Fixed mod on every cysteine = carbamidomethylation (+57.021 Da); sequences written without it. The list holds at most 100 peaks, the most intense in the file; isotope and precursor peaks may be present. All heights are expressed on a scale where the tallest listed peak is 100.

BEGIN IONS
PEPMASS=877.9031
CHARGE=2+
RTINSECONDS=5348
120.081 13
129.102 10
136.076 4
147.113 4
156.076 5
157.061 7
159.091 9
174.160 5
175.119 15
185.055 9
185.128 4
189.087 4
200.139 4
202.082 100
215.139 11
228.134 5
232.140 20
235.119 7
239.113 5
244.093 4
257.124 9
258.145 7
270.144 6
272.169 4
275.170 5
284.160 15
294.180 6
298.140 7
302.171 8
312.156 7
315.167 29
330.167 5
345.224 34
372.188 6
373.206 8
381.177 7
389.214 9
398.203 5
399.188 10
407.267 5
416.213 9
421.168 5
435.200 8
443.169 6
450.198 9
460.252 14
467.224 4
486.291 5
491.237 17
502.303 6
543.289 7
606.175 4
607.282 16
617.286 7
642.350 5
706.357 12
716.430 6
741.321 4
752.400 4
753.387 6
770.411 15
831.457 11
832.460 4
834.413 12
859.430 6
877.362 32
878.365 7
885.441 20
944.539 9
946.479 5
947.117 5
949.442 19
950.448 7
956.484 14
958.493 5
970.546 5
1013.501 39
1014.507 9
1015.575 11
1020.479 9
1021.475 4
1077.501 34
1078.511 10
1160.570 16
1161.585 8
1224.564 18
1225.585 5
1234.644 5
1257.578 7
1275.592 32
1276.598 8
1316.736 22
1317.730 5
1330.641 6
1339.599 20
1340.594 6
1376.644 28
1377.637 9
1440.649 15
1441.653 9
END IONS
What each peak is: 175.119: y1 | 232.140: y2 | 345.224: y3 | 460.252: y4 | 607.282: y5 | 706.357: y6 | 834.413: y7 | 949.442: y8 | 1020.479: y9 | 1077.501: y10 | 1224.564: y11 | 1339.599: y12 | 1440.649: y13 | 202.082: b2 | 315.167: b3 | 416.213: b4 | 543.289: y5-CH4SO | 770.411: y7-CH4SO | 885.441: y8-CH4SO | 956.484: y9-CH4SO | 1013.501: y10-CH4SO | 1160.570: y11-CH4SO | 1275.592: y12-CH4SO | 1376.644: y13-CH4SO | 185.055: b2-NH3 | 298.140: b3-NH3 | 398.203: b4-H2O | 399.188: b4-NH3 | 200.139: int. NL-CO | 215.139: int. LT | 228.134: int. NL | 244.093: int. DQ | 312.156: int. LTS[Formyl]-H2O | 330.167: int. LTS[Formyl] | 120.081: immonium F | 950.448: y8 13C | 1014.507: y10-CH4SO 13C | 1021.475: y9 13C | 1078.511: y10 13C | 1276.598: y12-CH4SO 13C | 1340.594: y12 13C | 1377.637: y13-CH4SO 13C | 1441.653: y13 13C
Ranking:
- SNLTS[Formyl]FGADQVM[Oxidation]DLGR (90%)
Calculated monoisotopic mass: 1753.7941 Da; Error: -1.4 ppm; Intensity explained: 62%; Cleavages seen: 14 of 15; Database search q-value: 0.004; Protein match: Solute carrier family 15 member 3 (SLC15A3, Q8IY34); Location: 177-192; Precursor neutral mass: 1753.792 Da; Order not fixed by the main ion series: S1-N2

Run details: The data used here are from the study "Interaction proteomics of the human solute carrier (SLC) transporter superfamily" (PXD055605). The origin of the sample is Homo sapiens. Conditions of this sample: strain: HEK 293 Jump In T-REx; material: cells; genotype: overexpression of strep-HA-tagged SLC15A3; treatment: doxycycline induction; dose: 1 µg/mL doxycycline; time: 24 h induction; medium: high-glucose DMEM with 10% FBS; extract: StrepTactin affinity purification. Protease used: trypsin. Peptides were fragmented with HCD and the spectra were recorded on Q Exactive.